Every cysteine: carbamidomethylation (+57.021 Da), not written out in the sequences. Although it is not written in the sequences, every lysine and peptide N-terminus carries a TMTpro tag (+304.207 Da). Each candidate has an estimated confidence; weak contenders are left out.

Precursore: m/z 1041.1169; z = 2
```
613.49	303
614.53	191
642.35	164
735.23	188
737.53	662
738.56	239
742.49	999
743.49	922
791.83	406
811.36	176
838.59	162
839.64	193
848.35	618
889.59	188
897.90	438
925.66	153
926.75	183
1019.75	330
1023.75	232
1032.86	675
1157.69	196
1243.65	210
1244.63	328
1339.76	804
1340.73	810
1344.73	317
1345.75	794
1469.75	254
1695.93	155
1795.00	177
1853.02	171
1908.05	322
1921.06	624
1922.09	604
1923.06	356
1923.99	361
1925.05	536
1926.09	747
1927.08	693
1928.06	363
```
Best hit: KTSGNQDEILVIR
Match confidence: 99%
Error: +2.6 ppm
Backbone bonds with an ion: 5 of 12
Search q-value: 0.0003
From protein: Dynamin-1 (Dnm1, P21575)
Protein positions: 510-522
Protein's organism: Rattus norvegicus
Precursor neutral mass: 2080.219 Da
Matched peaks: 613.49 -> y5, 742.49 -> y6, 1243.65 -> y11, 1344.73 -> y12, 737.53 -> b1, 838.59 -> b2, 925.66 -> b3, 1339.76 -> b7, 735.23 -> b8^2, 738.56 -> b1 iso1, 1340.73 -> b7 iso1

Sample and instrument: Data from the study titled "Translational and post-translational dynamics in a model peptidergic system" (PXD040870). This one is from Rattus norvegicus. Sample details: strain: Sprague Dawley; material: supraoptic nucleus (neuronal cell bodies); group: treatments mixed within TMT plex: control and 48 h water deprivation; fraction: 12. Protease used: trypsin. Acquisition: CID on Orbitrap Fusion Lumos. MS2 resolution: low (0.5 m/z tolerance).